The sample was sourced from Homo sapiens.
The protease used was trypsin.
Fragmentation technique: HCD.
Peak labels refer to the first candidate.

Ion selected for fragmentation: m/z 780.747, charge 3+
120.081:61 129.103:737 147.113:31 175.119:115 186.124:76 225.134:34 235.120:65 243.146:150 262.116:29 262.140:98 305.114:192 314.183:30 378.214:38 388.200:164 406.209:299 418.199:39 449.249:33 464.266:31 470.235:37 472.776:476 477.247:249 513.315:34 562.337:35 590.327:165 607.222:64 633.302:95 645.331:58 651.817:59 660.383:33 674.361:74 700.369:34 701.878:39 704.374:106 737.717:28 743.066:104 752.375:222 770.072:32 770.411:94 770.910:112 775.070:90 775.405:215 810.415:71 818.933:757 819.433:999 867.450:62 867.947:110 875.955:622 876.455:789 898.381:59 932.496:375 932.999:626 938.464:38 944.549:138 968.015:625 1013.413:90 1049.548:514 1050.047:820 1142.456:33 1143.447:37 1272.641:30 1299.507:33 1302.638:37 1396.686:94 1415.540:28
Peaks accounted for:
mz,ion
120.08,immonium F
175.12,y1+
186.12,int GK
225.13,b3-H2O+
235.12,int PH
243.15,b3+
378.21,a4+
388.20,b4-H2O+
406.21,b4+
449.25,a5+
464.27,y7-NH3++
472.78,y7++
477.25,b5+
513.32,y4+
562.34,a6+
590.33,b6+
645.33,y10++
660.38,y5+
701.88,y11++
704.37,b7+
770.41,y12++
770.91,y12++ isotope
775.07,precursor-NH3+++
775.41,precursor-NH3+++ isotope
810.42,y13-NH3++
818.93,y13++
819.43,y13++ isotope
867.45,y14-NH3++
867.95,y14-NH3++ isotope
875.96,y14++
876.46,y14++ isotope
932.50,y15++
933.00,y15++ isotope
944.55,y7+
968.02,y16++
1049.55,y17++
1050.05,y17++ isotope
1272.64,y10-NH3+
1396.69,b13+
Assignment: GGKYAINPHLTEDQRFPQLR - 99%
Modified residues: none
Theoretical neutral mass: 2339.2135 Da
Bonds covered: 12 of 19
Protein match: RNA-binding protein NOB1 (NOB1, Q9ULX3)
Protein positions: 331-350
Measured neutral mass: 2339.219 Da
Order taken from the database: G1-K3, T11-D13, Q14-R15, P17-L19